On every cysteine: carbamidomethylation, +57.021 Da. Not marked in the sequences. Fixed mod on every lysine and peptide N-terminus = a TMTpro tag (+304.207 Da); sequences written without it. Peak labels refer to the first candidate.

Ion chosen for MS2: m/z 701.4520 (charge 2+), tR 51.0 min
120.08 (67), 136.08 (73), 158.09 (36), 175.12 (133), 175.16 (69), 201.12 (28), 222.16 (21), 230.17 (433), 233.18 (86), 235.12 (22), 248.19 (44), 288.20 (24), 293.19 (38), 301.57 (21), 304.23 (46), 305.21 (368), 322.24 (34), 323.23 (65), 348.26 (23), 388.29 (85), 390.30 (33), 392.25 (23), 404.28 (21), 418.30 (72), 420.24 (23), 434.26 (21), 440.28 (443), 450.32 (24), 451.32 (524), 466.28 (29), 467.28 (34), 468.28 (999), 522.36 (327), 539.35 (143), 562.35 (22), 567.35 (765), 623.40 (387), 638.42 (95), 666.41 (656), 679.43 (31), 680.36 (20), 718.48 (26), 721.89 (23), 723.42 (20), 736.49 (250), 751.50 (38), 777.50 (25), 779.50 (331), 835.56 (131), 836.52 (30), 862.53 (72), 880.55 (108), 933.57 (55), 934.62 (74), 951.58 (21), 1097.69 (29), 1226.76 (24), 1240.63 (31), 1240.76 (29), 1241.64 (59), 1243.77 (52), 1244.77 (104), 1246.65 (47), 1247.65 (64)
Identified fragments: 451.32 [y1], 522.36 [y2], 623.40 [y3], 736.49 [y4], 835.56 [y5], 934.62 [y6], 468.28 [b1], 567.35 [b2], 666.41 [b3], 779.50 [b4], 880.55 [b5], 951.58 [b6], 718.48 [y4-H2O], 862.53 [b5-H2O], 933.57 [b6-H2O], 440.28 [a1], 539.35 [a2], 638.42 [a3], 751.50 [a4], 136.08 [Imm-Y], 305.21 [tag ion]
First choice: YVVLTAK [near certain, 99%]
Mods: only the fixed ones
Explained intensity: 73%
Backbone bonds with an ion: 6 of 6
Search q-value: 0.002
From protein: Tissue alpha-L-fucosidase (Fuca1, P17164)
Residues: 127-133
Species: Rattus norvegicus
Measured neutral mass: 1400.889 Da

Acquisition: The biological material was derived from Rattus norvegicus. The protein sample was treated with trypsin for digestion. Run on Orbitrap Fusion, fragmented with HCD.